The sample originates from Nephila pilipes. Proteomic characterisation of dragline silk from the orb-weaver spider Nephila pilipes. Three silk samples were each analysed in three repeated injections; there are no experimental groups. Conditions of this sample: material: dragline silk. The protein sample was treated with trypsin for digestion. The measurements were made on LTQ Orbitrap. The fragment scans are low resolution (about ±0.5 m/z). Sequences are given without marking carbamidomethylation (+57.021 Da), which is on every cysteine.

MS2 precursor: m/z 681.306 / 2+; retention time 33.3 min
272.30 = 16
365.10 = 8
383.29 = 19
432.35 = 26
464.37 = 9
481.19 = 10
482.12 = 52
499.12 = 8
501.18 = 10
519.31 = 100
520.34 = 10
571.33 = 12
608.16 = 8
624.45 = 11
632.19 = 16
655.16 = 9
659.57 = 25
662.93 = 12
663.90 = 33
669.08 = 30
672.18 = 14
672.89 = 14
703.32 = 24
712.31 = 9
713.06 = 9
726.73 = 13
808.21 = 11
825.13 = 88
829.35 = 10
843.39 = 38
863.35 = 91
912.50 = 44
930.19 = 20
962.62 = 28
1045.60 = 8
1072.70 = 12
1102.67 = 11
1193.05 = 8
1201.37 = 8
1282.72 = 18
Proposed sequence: GGGGGNVCAISCPR
ID confidence: 0.99
PTMs: only the fixed ones
Elemental formula: C52H88N20O19S2
Explained intensity: 58%
Species: Nephila pilipes
Observed mass: 1360.597 Da
Peptide ends: one end was not made by the enzyme
Order taken from the database: G3-N6, S11-C12, P13-R14
Interpreted peaks:
y4 519.31
y7 863.35
y8^2+ 482.12
b11-H2O 912.50
b10 843.39
y8 962.62
y3 or y7^2+ 432.35
y6 703.32
b6-NH3 383.29
y2 272.30
y5 632.19
p-H2O^2+ 672.18
y12^2+ 624.45
b7-H2O 481.19
y4-H2O 501.18
y4 isotope 520.34
b9-H2O 712.31
b7 499.12